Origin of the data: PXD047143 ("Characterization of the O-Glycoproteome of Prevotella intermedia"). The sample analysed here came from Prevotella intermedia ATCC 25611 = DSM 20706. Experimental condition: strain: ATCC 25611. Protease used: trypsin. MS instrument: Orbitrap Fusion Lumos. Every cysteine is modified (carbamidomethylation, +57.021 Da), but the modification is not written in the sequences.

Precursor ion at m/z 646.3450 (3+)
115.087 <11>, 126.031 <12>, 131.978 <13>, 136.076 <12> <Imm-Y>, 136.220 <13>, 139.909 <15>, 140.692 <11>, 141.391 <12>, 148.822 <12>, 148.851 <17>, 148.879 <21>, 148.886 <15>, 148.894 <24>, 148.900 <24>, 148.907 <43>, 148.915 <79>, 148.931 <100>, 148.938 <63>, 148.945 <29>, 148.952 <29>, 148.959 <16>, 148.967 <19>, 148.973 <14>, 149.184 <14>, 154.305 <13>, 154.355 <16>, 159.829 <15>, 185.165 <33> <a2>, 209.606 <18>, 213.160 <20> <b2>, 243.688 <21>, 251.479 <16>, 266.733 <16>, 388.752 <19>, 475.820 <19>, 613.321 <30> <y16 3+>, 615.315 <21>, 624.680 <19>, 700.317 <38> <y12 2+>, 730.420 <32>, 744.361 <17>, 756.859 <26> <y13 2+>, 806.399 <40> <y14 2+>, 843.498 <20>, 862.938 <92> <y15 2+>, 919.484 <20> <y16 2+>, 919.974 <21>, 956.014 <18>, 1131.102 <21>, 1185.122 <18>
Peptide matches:
#1 VLLVLPEAQNNVYLSAR, carrying a potassium ion in place of a proton (+37.956 Da) at an undetermined site (confidence 0.25)